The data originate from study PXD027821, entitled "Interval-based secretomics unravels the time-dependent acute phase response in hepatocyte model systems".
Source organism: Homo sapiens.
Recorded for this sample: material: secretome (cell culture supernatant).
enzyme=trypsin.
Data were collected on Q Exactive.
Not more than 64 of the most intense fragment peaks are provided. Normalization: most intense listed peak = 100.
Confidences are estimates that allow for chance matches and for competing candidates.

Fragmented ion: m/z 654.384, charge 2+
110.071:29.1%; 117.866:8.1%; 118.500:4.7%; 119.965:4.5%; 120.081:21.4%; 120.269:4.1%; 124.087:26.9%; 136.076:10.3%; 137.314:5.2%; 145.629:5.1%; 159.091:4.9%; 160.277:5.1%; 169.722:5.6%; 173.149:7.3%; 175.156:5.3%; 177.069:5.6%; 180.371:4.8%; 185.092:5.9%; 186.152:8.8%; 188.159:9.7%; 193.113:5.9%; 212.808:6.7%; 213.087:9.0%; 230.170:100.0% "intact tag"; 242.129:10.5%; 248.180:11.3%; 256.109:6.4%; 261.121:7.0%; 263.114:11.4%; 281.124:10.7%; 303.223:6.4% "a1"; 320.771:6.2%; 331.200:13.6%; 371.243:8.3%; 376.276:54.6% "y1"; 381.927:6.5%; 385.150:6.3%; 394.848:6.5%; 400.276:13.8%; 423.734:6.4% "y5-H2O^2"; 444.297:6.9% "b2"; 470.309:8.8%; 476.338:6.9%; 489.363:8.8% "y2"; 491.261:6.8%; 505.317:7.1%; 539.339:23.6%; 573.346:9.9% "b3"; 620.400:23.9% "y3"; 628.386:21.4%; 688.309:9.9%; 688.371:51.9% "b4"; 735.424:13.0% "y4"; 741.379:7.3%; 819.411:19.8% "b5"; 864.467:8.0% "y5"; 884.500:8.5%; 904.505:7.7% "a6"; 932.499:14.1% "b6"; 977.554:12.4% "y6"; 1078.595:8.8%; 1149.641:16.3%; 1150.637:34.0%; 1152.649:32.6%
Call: (tmt)-TLEDMLK(tmt)
Est. probability: 99%
PTMs: a TMT 6/10/11-plex tag on the N-terminus and a TMT 6/10/11-plex tag on K7
Elemental formula: C52[13C]8H104N10[15N]2O17S
Bonds covered: 6 of 6
Protein match: A-kinase anchor protein 9 (AKAP9, Q99996)
Organism: Homo sapiens
Residues whose order the peaks leave open: none